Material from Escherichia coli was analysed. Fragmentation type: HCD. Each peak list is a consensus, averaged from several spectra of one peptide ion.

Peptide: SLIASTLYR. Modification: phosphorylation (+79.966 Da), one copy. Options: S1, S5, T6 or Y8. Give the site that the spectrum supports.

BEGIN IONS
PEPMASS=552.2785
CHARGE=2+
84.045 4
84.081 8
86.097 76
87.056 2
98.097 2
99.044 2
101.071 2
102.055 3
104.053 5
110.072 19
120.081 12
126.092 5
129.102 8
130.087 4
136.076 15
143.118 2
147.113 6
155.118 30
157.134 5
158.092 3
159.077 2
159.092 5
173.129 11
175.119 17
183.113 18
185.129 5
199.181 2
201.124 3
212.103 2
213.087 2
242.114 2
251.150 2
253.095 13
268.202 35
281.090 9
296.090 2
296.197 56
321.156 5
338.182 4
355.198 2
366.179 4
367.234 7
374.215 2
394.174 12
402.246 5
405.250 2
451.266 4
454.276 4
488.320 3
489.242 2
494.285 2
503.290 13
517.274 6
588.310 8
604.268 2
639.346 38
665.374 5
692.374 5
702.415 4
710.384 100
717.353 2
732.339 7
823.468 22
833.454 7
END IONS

Answer: S1 (S(+79.97)LIASTLYR). Compatible with y5 at 639.346, y6 at 710.384 and y7 at 823.468: S1. Not compatible: S5. It is S1, and not T6, that fits y5 at 639.346, y6 at 710.384 and y7 at 823.468. There is a fit between y5 at 639.346, y6 at 710.384 and y7 at 823.468 and S1, and none between y5 at 639.346, y6 at 710.384 and y7 at 823.468 and Y8.

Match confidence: near certain, 99%
Fragment assignments: L/I immonium (86.097), Y immonium (136.076), internal IA-CO (157.134), y1-NH3 (158.092), internal AS (159.077), y1 (175.119), b2-H3PO4 (183.113), internal IA (185.129), a2 (253.095), b2 (281.090), b3-H3PO4 (296.197), y2-NH3 (321.156), y2 (338.182), a3 (366.179), b4-H3PO4 (367.234), b3 (394.174), y3 (451.266), precursor-H3PO4^2+ (503.290), y5 (639.346), y6-H2O (692.374), y6 (710.384), y7 (823.468)